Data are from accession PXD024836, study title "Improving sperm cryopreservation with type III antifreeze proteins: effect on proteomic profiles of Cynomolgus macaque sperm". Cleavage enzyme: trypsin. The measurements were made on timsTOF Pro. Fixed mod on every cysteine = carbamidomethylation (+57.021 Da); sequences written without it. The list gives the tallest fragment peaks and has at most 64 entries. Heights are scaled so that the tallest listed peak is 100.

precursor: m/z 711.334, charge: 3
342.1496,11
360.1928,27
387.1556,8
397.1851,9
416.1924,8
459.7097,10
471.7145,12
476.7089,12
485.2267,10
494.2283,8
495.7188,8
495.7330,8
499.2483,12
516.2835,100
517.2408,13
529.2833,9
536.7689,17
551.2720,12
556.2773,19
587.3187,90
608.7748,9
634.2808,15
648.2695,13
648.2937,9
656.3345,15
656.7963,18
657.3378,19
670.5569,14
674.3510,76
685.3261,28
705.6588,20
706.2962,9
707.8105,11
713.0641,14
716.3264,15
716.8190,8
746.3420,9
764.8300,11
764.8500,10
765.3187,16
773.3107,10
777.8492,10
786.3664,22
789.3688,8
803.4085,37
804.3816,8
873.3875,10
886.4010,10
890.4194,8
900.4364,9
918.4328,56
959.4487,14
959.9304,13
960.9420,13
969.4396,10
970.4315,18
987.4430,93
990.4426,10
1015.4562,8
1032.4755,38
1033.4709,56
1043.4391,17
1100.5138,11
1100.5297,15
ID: LTGFHETSNINDFS[-18.0106]AGVANR
Assignment confidence: 0.65
Could also be: LTGFHETSNIND[-18.0106]FSAGVANR (prob. 0.10)
The peaks do not settle the modification site.
Precursor neutral mass: 2130.980 Da
Fragment annotation for the first candidate: 342.1496 int. GFH, 360.1928 y3, 485.2267 b9-H2O^2+, 494.2283 b9^2+, 499.2483 y5-NH3, 516.2835 y5, 556.2773 b5, 587.3187 y6, 656.3345 y7, 656.7963 b12-NH3^2+, 685.3261 b6, 705.6588 parent-NH3^3+, 764.8300 b14-NH3^2+, 786.3664 b7, 803.4085 y8, 873.3875 b8, 900.4364 y9-H2O, 918.4328 y9, 959.4487 y18^2+, 969.4396 b9-H2O, 970.4315 b9-NH3, 987.4430 b9, 1015.4562 y10-NH3, 1032.4755 y10, 1100.5297 b10